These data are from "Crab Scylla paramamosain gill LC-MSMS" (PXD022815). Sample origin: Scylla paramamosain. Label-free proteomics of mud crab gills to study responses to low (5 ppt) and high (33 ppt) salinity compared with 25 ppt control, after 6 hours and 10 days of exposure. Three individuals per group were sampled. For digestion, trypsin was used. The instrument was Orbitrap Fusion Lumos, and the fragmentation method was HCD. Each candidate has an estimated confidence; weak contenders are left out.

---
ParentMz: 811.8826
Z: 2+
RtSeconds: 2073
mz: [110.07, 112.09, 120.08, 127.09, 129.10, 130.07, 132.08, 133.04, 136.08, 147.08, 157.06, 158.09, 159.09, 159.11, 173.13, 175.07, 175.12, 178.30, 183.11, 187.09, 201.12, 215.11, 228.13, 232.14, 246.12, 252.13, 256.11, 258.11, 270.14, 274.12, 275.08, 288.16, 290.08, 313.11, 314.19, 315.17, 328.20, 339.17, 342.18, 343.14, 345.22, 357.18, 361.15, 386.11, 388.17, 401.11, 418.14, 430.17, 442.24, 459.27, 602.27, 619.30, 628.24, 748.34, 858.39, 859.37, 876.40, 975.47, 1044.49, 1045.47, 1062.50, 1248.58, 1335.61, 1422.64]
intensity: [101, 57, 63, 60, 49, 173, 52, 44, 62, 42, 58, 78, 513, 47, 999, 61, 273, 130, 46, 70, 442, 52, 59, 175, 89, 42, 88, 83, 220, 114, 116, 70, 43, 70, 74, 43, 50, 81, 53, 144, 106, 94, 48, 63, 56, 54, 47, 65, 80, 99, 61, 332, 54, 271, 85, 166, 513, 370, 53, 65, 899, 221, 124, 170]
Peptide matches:
  SLSSWSVQEC[+57.0215]NLGR: 0.99
Molecular formula: C67H107N21O24S
Explained intensity: 84%
Bond coverage: 12 of 13
Protein match: Transferrin-like domain-containing protein (O3P69_000894, A0AAW0UVA1)
Location: 1271-1284
Protein's organism: Scylla paramamosain
Peak annotations:
- 175.12: y1 +R
- 232.14: y2 +G
- 345.22: y3 +L
- 459.27: y4 +N
- 619.30: y5 +C[+57.0215]
- 748.34: y6 +E
- 876.40: y7 +Q
- 975.47: y8 +V
- 1062.50: y9 +S
- 1248.58: y10 +W
- 1335.61: y11 +S
- 1422.64: y12 +S
- 201.12: b2 +SL
- 288.16: b3 +S
- 158.09: y1-NH3
- 215.11: y2-NH3
- 328.20: y3-NH3
- 442.24: y4-NH3
- 602.27: y5-NH3
- 859.37: y7-NH3
- 1044.49: y9-H2O
- 1045.47: y9-NH3
- 183.11: b2-H2O
- 270.14: b3-H2O
- 357.18: b4-H2O
- 173.13: a2
- 147.08: int(SS-CO)
- 157.06: int(SS-H2O)
- 175.07: int(SS)
- 228.13: int(VQ)
- 246.12: int(SW-CO)
- 256.11: int(SW-H2O)
- 258.11: int(QE)
- 274.12: int(SW)
- 275.08: int(C[+57.0215]N)
- 290.08: int(EC[+57.0215])
- 315.17: int(SVQ)
- 343.14: int(SSW-H2O)
- 361.15: int(SSW)
- 388.17: int(C[+57.0215]NL)
- 418.14: int(QEC[+57.0215])
- 112.09: R-NH3 immonium
- 133.04: C(cam) immonium
- 159.09: W immonium